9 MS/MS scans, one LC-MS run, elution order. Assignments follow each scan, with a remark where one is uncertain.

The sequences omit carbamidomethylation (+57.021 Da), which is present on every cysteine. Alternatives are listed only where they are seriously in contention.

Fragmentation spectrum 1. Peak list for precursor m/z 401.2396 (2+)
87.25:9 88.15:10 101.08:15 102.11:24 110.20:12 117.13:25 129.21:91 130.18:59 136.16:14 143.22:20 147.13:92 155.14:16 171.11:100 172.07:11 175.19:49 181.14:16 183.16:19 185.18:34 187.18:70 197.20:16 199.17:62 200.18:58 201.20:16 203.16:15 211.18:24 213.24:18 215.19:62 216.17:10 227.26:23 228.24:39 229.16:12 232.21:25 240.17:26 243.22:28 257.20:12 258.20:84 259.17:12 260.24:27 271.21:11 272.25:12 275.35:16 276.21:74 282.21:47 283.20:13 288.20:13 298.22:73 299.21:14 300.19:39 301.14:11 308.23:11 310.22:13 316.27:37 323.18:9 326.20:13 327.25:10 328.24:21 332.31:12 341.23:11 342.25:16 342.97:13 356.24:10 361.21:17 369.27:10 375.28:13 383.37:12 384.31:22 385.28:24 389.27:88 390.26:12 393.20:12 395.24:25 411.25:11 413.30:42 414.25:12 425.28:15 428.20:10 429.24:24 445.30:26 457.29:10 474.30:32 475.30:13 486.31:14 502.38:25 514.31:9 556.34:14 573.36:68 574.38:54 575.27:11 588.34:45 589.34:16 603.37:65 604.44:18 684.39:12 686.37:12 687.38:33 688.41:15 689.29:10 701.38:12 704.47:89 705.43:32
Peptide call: PTTIIEK
Confidence: 90%
Runners-up: none
Error: +0.3 ppm
Measured neutral mass: 800.465 Da
Peak assignments: 147.13 is y(1)+, 276.21 is y(2)+, 389.27 is y(3)+, 502.38 is y(4)+, 603.37 is y(5)+, 704.47 is y(6)+, 199.17 is b(2)+, 300.19 is b(3)+, 413.30 is b(4)+, 181.14 is b(2)-H2O+, 282.21 is b(3)-H2O+, 395.24 is b(4)-H2O+, 171.11 is a(2)+, 272.25 is a(3)+, 390.26 is y(3)+ iso1, 414.25 is b(4)+ iso1, 604.44 is y(5)+ iso1, 705.43 is y(6)+ iso1

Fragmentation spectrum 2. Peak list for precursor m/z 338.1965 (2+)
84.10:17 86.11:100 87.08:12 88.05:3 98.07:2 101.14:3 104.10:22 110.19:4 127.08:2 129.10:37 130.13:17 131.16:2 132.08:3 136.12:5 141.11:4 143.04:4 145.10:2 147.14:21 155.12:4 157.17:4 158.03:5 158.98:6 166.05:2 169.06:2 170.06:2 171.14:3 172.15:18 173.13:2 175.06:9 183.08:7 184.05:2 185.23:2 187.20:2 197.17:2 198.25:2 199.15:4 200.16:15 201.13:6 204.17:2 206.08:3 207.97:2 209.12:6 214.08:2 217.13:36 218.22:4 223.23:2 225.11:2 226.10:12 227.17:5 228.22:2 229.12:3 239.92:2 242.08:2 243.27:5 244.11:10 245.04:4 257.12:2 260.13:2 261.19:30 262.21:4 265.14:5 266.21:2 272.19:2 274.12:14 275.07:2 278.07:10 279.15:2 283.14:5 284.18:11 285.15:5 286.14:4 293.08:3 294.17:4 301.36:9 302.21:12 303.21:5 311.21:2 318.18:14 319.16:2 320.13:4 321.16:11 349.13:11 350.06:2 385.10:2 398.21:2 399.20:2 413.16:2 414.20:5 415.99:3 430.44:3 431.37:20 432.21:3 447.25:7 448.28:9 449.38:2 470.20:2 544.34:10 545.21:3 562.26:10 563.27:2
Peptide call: no peptide assigned
Measured neutral mass: 674.378 Da

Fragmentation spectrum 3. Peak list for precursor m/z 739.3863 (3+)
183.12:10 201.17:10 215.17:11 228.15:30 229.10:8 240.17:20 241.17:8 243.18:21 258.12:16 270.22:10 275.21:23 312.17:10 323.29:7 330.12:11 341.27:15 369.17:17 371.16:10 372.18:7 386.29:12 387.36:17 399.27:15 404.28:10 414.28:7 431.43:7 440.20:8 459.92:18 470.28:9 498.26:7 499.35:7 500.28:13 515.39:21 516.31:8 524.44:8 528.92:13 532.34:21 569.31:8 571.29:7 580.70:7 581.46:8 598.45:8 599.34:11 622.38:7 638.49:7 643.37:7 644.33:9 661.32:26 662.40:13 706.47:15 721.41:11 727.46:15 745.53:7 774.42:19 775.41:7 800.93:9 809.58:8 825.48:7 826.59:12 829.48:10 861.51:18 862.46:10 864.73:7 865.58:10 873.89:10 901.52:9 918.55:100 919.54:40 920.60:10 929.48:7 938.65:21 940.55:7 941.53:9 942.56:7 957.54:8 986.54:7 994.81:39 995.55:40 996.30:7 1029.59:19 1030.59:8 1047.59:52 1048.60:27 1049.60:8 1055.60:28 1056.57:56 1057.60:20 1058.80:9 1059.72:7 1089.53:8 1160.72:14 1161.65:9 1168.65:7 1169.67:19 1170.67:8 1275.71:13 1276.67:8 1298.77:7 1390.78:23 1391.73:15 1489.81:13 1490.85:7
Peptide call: no confident match
Measured neutral mass: 2215.137 Da

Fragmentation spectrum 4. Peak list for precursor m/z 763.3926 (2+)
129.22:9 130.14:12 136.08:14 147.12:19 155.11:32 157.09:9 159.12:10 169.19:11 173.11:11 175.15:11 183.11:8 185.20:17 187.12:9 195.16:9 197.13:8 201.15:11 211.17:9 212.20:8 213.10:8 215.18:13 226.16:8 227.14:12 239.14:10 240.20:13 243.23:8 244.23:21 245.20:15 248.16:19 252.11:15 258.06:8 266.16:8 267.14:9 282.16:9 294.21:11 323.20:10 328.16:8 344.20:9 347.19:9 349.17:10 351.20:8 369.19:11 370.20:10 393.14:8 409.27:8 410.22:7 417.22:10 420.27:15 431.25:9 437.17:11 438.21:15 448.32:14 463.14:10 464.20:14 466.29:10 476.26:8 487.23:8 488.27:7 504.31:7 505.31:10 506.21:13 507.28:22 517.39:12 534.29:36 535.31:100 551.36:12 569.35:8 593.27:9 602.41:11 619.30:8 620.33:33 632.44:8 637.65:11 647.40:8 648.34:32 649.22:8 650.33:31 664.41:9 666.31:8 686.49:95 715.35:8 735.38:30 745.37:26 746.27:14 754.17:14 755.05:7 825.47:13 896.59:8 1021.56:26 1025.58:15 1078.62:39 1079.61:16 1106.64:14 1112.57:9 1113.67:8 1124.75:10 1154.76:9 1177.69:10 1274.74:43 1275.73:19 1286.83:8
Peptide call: no peptide assigned
Measured neutral mass: 1524.771 Da

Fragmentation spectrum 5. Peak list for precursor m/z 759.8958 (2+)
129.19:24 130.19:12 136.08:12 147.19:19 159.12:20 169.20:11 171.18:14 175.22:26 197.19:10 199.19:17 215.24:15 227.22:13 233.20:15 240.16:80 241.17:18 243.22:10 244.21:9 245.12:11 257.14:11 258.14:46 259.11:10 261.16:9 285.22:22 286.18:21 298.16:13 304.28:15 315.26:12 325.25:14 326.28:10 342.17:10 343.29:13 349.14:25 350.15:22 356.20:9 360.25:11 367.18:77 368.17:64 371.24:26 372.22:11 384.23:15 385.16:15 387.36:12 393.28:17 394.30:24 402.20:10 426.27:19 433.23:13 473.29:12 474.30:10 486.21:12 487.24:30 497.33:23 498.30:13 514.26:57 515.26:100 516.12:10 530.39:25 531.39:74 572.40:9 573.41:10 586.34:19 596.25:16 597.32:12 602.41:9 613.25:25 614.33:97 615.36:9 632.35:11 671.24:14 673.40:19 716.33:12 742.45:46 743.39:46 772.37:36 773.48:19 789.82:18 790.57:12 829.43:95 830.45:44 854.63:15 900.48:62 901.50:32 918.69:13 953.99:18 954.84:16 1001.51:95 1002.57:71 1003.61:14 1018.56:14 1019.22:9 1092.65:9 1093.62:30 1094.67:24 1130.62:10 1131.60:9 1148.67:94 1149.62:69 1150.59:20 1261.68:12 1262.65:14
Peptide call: GSLLFTAGPLEEER
Confidence: 99%
Runners-up: none
Error: +2.9 ppm
Species: Homo sapiens
Measured neutral mass: 1517.777 Da
Peak assignments: 175.22 is y(1)+, 304.28 is y(2)+, 433.23 is y(3)+, 772.37 is y(6)+, 829.43 is y(7)+, 900.48 is y(8)+, 1001.51 is y(9)+, 1148.67 is y(10)+, 1261.68 is y(11)+, 258.14 is b(3)+, 371.24 is b(4)+, 240.16 is b(3)-H2O+, 343.29 is a(4)+, 773.48 is y(6)+ iso1, 830.45 is y(7)+ iso1, 901.50 is y(8)+ iso1, 1002.57 is y(9)+ iso1, 1149.62 is y(10)+ iso1

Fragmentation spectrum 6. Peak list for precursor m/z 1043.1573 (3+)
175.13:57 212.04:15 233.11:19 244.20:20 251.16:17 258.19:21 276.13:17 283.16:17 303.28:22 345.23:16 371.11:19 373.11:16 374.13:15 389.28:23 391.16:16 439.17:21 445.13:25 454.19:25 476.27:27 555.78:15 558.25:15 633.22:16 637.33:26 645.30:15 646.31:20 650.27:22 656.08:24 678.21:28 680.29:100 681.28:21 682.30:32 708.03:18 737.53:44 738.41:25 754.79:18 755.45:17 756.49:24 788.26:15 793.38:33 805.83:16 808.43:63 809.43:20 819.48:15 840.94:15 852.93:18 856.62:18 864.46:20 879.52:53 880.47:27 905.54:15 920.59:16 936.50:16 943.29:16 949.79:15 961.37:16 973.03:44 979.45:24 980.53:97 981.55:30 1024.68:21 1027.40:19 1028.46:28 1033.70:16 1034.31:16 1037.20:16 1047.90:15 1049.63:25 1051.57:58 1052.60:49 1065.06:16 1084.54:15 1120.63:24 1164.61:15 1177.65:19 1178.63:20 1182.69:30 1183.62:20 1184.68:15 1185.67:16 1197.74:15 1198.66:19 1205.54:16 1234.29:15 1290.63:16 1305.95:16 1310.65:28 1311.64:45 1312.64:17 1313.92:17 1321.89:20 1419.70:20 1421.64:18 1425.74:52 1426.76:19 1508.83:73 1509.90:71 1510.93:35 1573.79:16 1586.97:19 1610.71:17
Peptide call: unassigned
Measured neutral mass: 3126.450 Da

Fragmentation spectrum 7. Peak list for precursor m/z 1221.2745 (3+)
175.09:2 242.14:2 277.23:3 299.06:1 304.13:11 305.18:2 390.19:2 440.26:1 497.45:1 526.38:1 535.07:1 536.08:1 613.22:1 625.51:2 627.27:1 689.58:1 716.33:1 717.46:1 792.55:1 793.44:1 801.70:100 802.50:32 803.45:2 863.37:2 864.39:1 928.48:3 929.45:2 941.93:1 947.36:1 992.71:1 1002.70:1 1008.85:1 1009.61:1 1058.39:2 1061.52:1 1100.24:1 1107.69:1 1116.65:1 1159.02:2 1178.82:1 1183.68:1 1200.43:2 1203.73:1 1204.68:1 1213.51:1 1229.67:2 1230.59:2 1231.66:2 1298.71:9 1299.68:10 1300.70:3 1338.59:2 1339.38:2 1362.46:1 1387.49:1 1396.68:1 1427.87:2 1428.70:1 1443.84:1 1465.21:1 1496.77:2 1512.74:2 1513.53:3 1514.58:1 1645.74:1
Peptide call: no peptide assigned
Measured neutral mass: 3660.802 Da

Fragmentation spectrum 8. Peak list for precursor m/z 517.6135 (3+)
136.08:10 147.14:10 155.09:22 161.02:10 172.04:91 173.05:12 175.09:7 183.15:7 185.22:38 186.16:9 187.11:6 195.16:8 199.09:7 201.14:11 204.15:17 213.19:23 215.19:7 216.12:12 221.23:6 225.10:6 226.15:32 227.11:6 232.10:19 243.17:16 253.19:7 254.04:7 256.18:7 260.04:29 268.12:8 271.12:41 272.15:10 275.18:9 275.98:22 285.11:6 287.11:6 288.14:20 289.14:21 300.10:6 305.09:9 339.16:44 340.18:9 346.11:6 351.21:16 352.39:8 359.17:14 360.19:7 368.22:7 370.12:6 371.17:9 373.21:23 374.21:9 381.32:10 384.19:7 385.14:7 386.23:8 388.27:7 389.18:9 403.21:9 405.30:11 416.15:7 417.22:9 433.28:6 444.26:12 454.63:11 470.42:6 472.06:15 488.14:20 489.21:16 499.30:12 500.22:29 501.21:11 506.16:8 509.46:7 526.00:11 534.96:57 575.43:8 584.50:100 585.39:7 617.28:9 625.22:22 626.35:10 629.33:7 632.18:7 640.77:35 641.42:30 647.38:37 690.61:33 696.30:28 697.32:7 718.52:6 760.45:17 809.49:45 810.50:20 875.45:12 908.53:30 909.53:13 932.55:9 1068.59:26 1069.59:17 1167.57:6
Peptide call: none found
Measured neutral mass: 1549.819 Da

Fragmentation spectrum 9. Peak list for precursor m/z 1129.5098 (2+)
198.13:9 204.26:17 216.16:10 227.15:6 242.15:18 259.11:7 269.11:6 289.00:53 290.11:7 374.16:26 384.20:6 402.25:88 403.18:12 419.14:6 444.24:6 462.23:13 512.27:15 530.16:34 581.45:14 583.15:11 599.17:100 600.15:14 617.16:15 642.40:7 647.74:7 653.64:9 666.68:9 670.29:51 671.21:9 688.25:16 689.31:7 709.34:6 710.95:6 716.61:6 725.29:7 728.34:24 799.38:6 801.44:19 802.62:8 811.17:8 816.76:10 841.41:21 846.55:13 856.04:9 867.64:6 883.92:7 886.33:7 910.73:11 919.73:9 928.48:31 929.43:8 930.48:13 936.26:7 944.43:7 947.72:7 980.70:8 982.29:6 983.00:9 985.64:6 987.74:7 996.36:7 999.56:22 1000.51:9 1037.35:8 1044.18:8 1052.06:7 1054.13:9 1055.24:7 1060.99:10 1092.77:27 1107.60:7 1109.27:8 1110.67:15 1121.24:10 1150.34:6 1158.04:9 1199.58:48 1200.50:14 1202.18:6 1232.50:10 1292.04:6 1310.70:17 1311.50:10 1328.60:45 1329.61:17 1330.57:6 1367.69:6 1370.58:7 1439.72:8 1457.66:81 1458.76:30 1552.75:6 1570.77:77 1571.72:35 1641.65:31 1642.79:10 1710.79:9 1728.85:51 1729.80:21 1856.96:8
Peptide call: no peptide assigned
Measured neutral mass: 2257.005 Da

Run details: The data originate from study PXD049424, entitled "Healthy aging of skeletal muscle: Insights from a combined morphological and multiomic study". organism=Homo sapiens. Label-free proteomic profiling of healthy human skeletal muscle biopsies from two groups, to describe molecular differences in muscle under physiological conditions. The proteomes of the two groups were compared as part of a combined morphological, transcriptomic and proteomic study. Sample details: material: skeletal muscle biopsy; clinical group: healthy (no neuromuscular disorder); extract: whole tissue protein lysate, tryptic digest. Digest: trypsin. Which instrument and fragmentation? Orbitrap Fusion Lumos and HCD. The fragment scans are low resolution (about ±0.5 m/z).